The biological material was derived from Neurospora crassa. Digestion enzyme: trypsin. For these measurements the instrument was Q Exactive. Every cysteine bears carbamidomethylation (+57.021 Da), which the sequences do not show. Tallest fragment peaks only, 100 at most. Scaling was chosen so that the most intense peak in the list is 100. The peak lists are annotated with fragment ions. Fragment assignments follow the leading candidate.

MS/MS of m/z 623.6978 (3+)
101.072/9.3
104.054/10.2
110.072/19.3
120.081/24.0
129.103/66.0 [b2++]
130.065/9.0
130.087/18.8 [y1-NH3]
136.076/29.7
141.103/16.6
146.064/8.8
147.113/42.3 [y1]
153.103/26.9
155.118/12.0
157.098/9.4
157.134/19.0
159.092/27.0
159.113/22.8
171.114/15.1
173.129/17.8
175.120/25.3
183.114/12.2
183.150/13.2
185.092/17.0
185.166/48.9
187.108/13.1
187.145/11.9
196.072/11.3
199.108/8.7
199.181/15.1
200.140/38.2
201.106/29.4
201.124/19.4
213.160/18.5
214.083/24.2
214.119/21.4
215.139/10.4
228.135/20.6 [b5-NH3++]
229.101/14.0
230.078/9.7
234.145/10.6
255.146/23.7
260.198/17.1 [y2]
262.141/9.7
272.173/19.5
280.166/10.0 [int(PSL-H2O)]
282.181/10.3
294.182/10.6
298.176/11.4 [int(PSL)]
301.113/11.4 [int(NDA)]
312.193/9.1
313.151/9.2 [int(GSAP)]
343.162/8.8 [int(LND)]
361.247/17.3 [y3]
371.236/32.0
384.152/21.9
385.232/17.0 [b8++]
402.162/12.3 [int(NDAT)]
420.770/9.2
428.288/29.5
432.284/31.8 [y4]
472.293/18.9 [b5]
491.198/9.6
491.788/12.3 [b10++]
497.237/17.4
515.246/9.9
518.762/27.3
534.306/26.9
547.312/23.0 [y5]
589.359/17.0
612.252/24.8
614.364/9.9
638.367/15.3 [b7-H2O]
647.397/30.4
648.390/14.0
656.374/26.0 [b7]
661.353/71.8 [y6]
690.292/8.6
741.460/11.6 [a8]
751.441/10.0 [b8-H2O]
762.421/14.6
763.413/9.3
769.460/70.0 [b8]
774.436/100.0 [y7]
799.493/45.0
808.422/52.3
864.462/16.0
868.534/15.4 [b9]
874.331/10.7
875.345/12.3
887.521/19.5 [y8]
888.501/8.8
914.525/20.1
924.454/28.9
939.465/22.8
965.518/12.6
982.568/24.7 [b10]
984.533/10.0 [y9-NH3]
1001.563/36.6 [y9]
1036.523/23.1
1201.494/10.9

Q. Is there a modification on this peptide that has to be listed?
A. No.

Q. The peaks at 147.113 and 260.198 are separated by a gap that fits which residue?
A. The match is leucine or isoleucine (L/I): gap 113.085, residue mass 113.084.

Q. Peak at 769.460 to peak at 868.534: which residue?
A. Difference 99.074, in line with valine (V) (residue mass 99.068).

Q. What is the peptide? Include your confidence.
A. KKGSAPSLVNILNDATIK (prob. 99%)

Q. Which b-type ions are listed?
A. b2, b5, b7, b8, b9 and b10.

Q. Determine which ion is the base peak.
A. That's y7 at m/z 774.436, in other words the last 7 residues (LNDATIK), charge 1+.

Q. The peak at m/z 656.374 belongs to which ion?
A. The ion observed at m/z 656.374 is b7. It represents the first 7 residues (KKGSAPS), charge 1+.

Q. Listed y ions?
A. y1, y2, y3, y4, y5, y6, y7, y8 and y9.